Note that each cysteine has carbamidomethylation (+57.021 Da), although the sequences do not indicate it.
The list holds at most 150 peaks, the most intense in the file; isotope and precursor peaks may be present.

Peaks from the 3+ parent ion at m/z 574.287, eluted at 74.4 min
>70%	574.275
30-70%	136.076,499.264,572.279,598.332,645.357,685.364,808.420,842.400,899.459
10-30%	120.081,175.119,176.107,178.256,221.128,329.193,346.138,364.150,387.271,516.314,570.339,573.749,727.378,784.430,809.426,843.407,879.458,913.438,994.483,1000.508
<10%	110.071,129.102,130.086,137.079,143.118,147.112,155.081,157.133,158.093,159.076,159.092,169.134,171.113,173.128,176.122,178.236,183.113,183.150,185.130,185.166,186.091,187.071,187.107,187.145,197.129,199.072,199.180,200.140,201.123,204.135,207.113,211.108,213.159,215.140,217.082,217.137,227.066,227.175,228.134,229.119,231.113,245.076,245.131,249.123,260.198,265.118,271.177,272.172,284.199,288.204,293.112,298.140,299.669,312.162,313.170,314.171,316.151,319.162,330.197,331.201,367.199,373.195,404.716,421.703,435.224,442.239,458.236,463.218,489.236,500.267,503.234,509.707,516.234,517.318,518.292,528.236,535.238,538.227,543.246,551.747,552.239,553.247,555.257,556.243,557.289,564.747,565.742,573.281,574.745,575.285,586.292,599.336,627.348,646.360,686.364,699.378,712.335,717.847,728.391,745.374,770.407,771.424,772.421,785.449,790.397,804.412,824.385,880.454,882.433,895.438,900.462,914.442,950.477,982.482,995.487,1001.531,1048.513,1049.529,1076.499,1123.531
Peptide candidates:
1. RDLGGVEDAYEEVLR - 0.99
PTMs: none; Chemical formula: C73H117N21O27; Theoretical neutral mass: 1719.8428 Da
Ion assignments: immonium Y 136.076, immonium Y iso1 137.079, int LG-CO 143.118, y1-NH3 158.093, int DA-CO 159.076, int LG 171.113, y1 175.119, y1 iso1 176.122, int VL-CO 185.166, int DA 187.071, int DL-CO 201.123, int VL 213.159, int ED-CO 217.082, int ED-H2O 227.066, int LGG 228.134, int DL 229.119, int ED 245.076, int YE-CO 265.118, y2-NH3 271.177, y2 288.204, int YE 293.112, b6++ 299.669, int AYE-H2O 346.138, int AYE 364.150, y3 387.271, y6++ 404.716, b8++ 421.703, b4 442.239, y8-NH3++ 489.236, b5 499.264, b5 iso1 500.267, y4 516.314, y4 iso1 517.318, a6 570.339, b6 598.332, b6 iso1 599.336, y5-H2O 627.348, y5 645.357, y5 iso1 646.360, a7 699.378, b7 727.378, y6 808.420, y6 iso1 809.426, b8-H2O 824.385, b8 842.400, b8 iso1 843.407, y7 879.458, y7 iso1 880.454, b9 913.438, b9 iso1 914.442, y8 994.483, y8 iso1 995.487, a10 1048.513, b10 1076.499, y9 1123.531

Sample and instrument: Sample source (organism): Moorella thermoacetica ATCC 39073. The peptides come from proteins digested with trypsin. The spectra come from Orbitrap Fusion Lumos, and fragmentation was by HCD.